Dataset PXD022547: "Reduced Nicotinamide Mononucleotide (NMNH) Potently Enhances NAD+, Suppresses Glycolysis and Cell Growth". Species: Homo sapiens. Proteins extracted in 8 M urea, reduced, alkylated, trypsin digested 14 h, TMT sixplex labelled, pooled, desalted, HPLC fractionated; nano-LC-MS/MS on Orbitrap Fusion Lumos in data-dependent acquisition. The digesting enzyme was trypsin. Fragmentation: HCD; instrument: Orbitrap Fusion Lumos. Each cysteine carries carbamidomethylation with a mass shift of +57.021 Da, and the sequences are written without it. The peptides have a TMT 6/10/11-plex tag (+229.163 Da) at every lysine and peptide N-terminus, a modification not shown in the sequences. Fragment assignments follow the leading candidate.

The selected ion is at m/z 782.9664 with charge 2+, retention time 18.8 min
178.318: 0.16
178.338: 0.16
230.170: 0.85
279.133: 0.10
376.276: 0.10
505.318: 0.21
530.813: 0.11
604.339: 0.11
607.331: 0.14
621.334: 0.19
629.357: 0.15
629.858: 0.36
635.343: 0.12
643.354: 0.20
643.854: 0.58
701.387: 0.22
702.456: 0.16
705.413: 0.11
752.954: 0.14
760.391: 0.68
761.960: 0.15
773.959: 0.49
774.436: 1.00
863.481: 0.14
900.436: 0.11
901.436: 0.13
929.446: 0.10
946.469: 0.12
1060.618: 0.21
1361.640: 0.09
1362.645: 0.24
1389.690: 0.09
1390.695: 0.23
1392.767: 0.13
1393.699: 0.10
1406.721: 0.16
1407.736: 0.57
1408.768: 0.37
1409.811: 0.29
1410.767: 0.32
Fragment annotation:
  230.170 whole tag
  773.959 prec-18(2+)
  1060.618 b5
  505.318 y2
  702.456 b2
  863.481 y5
  530.813 b5(2+)
  376.276 y1
Best match: KDRSDEK (80%)
Precursor neutral mass: 1563.918 Da